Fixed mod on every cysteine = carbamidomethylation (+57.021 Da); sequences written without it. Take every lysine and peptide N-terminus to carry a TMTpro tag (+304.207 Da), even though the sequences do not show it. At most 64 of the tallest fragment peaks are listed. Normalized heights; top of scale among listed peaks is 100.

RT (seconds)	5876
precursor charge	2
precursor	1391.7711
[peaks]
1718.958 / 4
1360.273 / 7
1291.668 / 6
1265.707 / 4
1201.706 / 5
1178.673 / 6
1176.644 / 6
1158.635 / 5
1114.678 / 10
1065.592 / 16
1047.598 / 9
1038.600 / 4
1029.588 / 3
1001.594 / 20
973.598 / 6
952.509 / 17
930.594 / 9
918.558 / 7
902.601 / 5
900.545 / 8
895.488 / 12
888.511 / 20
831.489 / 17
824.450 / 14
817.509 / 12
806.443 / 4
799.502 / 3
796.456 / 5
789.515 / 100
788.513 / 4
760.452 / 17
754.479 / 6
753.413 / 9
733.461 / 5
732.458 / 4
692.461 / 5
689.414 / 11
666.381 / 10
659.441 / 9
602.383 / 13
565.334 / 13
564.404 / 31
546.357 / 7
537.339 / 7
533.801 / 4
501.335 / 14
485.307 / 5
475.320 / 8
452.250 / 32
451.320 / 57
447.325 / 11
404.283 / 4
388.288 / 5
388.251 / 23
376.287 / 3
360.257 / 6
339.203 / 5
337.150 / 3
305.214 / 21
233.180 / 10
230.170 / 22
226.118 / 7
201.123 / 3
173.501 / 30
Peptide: M[Oxidation]ITSAAGIISLLDEEEPQLK (confidence 0.99)
Modifications: oxidation on M1
Calculated mass: 2781.5331 Da
Share of listed intensity explained: 72%
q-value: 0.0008
From protein: 26S proteasome non-ATPase regulatory subunit 1 (Psmd1, O88761)
Observed mass: 2781.528 Da
Fragment annotation: y1 451.32, y2 564.40, y3 692.46, y4 789.52, y5 918.56, y6 1047.60, y7 1176.64, y8 1291.67, b1 452.25, b2 565.33, b3 666.38, b4 753.41, b5 824.45, b6 895.49, b7 952.51, b8 1065.59, b9 1178.67, b10 1265.71, y5-H2O 900.55, y6-H2O 1029.59, y7-H2O 1158.64, b2-CH4SO 501.34, b3-CH4SO 602.38, b4-CH4SO 689.41, b5-CH4SO 760.45, b5-H2O 806.44, b6-CH4SO 831.49, b7-CH4SO 888.51, b8-CH4SO 1001.59, b9-CH4SO 1114.68, b10-CH4SO 1201.71, a2 537.34, a5 796.46, int(IS) 201.12, int(PQ) 226.12, int(PQL) 339.20, intact tag 305.21

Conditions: Species of origin: Rattus norvegicus. Sample conditions: material: whole brain. For digestion, trypsin was used. The instrument in this experiment was Orbitrap Fusion; ions were fragmented by HCD.